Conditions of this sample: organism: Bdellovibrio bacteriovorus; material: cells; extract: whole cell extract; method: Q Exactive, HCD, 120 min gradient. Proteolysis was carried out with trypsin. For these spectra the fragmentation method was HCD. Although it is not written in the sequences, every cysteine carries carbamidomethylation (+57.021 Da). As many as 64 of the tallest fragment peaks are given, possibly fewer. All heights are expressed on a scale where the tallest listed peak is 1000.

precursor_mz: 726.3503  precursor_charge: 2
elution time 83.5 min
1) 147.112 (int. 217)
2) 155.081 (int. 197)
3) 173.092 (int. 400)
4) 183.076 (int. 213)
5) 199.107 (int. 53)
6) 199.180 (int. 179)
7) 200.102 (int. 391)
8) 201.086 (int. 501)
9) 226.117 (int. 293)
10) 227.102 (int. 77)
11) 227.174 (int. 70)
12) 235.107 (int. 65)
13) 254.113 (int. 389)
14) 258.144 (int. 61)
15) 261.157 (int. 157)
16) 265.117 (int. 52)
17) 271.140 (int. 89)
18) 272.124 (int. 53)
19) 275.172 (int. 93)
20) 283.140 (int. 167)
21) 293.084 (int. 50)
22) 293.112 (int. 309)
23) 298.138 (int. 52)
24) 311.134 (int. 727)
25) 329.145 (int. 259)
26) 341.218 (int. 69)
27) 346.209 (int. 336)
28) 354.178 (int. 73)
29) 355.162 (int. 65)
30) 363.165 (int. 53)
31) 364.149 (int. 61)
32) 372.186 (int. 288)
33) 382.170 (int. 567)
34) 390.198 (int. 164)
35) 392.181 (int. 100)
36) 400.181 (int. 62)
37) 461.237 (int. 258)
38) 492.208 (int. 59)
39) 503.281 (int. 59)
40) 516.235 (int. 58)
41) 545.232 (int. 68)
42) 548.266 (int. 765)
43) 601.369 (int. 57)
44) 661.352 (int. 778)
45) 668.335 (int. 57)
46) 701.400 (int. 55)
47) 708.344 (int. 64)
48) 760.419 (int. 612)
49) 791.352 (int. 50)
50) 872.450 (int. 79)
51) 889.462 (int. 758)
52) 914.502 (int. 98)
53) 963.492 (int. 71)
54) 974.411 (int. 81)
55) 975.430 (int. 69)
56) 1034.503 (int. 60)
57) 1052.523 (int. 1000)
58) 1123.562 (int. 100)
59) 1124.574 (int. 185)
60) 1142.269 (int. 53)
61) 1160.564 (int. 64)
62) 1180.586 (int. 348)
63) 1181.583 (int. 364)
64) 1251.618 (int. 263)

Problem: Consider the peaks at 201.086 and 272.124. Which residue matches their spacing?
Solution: The peaks are 71.038 apart, matching alanine (A) with residue mass 71.037.

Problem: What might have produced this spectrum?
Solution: EAAGAYEVLSDAQK [good, 90%]

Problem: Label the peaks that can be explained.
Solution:
- y1, 147.112
- y2, 275.172
- y3, 346.209
- y4, 461.237
- y5, 548.266
- y6, 661.352
- y7, 760.419
- y8, 889.462
- y9, 1052.523
- y10, 1123.562
- y11, 1180.586
- y12, 1251.618
- b2, 201.086
- b3, 272.124
- b4, 329.145
- b5, 400.181
- b8, 791.352
- y2-NH3, 258.144
- y9-H2O, 1034.503
- b2-H2O, 183.076
- b3-H2O, 254.113
- b4-H2O, 311.134
- b5-H2O, 382.170
- b6-H2O, 545.232
- a2, 173.092
- a5, 372.186
- int(AQ), 200.102
- int(AY), 235.107
- int(YE-CO), 265.117
- int(AAGA), 271.140
- int(YE), 293.112
- int(AGAY), 363.165
- int(AYE), 364.149
- int(YEV), 392.181
- y11 iso1, 1181.583